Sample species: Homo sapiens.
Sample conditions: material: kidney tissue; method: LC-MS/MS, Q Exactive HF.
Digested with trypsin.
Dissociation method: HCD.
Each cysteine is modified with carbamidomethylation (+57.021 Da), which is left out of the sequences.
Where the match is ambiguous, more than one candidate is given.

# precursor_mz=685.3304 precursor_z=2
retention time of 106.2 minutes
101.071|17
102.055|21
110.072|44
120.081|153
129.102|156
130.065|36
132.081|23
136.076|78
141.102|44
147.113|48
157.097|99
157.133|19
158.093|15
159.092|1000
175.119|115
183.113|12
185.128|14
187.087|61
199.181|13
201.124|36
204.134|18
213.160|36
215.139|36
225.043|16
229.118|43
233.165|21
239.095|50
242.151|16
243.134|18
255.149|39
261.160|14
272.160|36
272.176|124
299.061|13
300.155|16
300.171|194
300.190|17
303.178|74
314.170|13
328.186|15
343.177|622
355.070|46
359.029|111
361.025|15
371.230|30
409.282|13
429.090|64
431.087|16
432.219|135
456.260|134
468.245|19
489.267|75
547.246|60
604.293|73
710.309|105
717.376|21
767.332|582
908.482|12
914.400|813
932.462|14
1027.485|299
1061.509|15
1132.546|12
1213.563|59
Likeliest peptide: (+43.01)-LWLFGYDEQR
Match probability: 99%
PTMs: carbamylation on the N-terminus | Calculated mass: 1368.6463 Da | Precursor mass error: -0.0 ppm | Source protein: Ubiquitin-like-conjugating enzyme ATG3 (ATG3, Q9NT62) | Residues: 215-224 | Taxon: Homo sapiens | Observed mass: 1368.646 Da | Stretches of unproven order: none
Marked peaks: y1 at 175.119 | y2 at 303.178 | y3 at 432.219 | y4 at 547.246 | y5 at 710.309 | y6 at 767.332 | y7 at 914.400 | y8 at 1027.485 | y9 at 1213.563 | b1 at 157.097 | b2 at 343.177 | b3 at 456.260 | y1-NH3 at 158.093 | a1 at 129.102 | internal LF-CO at 233.165 | internal LF at 261.160 | internal WL-CO at 272.176 | internal WL at 300.171 | Q immonium at 101.071 | E immonium at 102.055 | F immonium at 120.081 | Y immonium at 136.076 | W immonium at 159.092